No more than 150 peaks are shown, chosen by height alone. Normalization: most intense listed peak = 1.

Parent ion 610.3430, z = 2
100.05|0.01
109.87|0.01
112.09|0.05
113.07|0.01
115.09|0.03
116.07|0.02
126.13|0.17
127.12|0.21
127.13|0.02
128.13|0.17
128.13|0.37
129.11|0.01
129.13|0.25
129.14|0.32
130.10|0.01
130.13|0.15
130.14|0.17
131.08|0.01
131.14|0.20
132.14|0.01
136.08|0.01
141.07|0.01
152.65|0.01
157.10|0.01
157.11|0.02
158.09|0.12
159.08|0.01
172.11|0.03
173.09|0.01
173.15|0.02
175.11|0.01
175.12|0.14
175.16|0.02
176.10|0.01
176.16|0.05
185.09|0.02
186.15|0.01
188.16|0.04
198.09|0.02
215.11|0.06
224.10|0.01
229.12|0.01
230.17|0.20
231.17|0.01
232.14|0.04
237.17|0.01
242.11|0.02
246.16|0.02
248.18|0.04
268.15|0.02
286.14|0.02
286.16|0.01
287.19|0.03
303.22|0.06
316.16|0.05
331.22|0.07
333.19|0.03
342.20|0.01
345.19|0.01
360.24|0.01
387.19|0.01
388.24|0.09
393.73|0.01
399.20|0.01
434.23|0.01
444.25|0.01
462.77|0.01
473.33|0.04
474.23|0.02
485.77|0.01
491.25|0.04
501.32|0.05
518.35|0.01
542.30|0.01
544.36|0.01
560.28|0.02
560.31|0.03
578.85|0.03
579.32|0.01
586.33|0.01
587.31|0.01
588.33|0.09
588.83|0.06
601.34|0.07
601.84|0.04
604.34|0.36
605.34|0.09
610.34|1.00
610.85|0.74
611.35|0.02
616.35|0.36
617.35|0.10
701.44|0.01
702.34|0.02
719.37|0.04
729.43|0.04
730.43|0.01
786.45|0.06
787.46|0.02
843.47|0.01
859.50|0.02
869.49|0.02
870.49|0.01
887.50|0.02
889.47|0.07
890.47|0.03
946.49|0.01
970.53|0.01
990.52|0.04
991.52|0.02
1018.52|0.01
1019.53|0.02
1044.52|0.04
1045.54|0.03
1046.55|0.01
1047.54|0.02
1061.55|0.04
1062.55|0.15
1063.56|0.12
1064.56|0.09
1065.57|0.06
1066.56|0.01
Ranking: {"[TMT6plex]-TGIDLGTTGR": 0.99}
Formula: C48[13C]4H91N14[15N]O18
Calculated mass: 1218.6771 Da
Precursor mass error: -4.6 ppm
Matched intensity: 81%
Backbone bonds with an ion: 9 of 9
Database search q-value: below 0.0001
Protein match: RNA-binding protein 39 (Rbm39, Q8VH51)
Protein positions: 347-356
Precursor neutral mass: 1218.671 Da
Residues whose order the peaks leave open: none
Explained peaks: imm(R-NH3) at 112.09, tag reporter at 126.13, tag reporter at 127.12, tag reporter at 127.13, tag reporter at 128.13, tag reporter at 128.13, imm(R) at 129.11, tag reporter at 129.13, tag reporter at 129.14, tag reporter at 130.13, tag reporter at 130.14, int. GT-CO at 131.08, tag reporter at 131.14, tag reporter isotope at 132.14, int. GT-H2O at 141.07, y1-H2O at 157.11, y1-NH3 at 158.09, int. GT at 159.08, y1 at 175.12, y2-NH3 at 215.11, int. ID at 229.12, whole tag at 230.17, whole tag isotope at 231.17, y2 at 232.14, int. GID at 286.14, a1 at 303.22, y3-NH3 at 316.16, b1 at 331.22, y3 at 333.19, int. IDL at 342.20, a2 at 360.24, int. DLGT at 387.19, b2 at 388.24, y4 at 434.23, a3 at 473.33, y5-NH3 at 474.23, y5 at 491.25, b3 at 501.32, y6-H2O at 586.33, y6-NH3 at 587.31, precursor-H2O^2+ at 601.34, precursor-H2O^2+ isotope at 601.84, y6 at 604.34, y6 isotope at 605.34, precursor^2+ at 610.34, precursor^2+ isotope at 610.85, precursor^2+ 2nd isotope at 611.35, b4 at 616.35, b4 isotope at 617.35, a5 at 701.44, y7-NH3 at 702.34, y7 at 719.37, b5 at 729.43, b5 isotope at 730.43, b6 at 786.45, b6 isotope at 787.46, a7 at 859.50, b7-H2O at 869.49, b7 at 887.50, y9 at 889.47, y9 isotope at 890.47, b8-H2O at 970.53

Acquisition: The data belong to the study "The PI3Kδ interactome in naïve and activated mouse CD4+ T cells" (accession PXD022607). Taxonomy: Mus musculus. Recorded for this sample: material: CD4+ T cell blasts; extract: streptavidin affinity purification; mixed: p110δ-AviTag vs control pull-down, unstimulated vs TCR-stimulated. The proteins had been digested by trypsin. Instrument: Q Exactive Plus (fragmentation by HCD).